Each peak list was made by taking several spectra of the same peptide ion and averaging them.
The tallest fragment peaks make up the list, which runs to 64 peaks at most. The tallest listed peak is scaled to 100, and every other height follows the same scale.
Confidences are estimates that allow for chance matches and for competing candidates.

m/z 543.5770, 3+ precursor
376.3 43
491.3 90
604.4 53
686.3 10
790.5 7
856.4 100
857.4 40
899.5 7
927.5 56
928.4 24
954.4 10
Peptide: GLRDDS(ph)DDAIDTKK
Probability correct: 0.90
Calculated mass: 1627.7091 Da | Backbone bonds with an ion: 5 of 13 | Order not fixed by the main ion series: G1-D7, T12-K14
Fragment assignments:
376.3 43 y(3)
491.3 90 y(4)
604.4 53 y(5)
686.3 10 ?
790.5 7 y(7)
856.4 100 b(8)-H3PO4
857.4 40 b(8)-H3PO4 isotope
899.5 7 ?
927.5 56 b(9)-H3PO4
928.4 24 b(9)-H3PO4 isotope
954.4 10 b(8)

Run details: Species sampled: Zea mays. Peptides were fragmented with HCD. The fragment scans are low resolution (about ±0.5 m/z).